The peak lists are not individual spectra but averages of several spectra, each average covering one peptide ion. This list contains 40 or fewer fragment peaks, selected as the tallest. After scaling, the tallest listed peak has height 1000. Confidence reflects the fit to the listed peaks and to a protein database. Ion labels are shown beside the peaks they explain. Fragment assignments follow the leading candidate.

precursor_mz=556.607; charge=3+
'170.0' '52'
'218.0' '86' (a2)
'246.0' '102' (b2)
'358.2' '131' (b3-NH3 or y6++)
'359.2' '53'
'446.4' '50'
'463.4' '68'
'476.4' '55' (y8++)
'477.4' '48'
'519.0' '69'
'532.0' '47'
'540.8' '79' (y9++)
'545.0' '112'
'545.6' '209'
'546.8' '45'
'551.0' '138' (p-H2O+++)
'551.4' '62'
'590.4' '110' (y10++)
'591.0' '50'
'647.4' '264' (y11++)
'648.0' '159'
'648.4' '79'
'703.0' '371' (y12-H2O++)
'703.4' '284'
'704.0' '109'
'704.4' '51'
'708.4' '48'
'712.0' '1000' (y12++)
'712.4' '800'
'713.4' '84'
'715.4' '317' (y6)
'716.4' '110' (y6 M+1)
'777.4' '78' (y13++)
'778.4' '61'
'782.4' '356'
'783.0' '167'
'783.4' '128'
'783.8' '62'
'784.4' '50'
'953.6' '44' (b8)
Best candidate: NMENVEHVPLTQEK
Assignment confidence: high
Modified residues: none; Chemical formula: C70H114N20O25S; Monoisotopic mass: 1666.7985 Da; Matched intensity: 47%; Bond coverage: 7 of 13; Organism: Danio rerio; Residues the ladder does not order: H7-V8, P9-K14

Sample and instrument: The sample under study is from Danio rerio. Fragmentation type: CID. Fragment masses are of low resolution, good to about 0.5 m/z.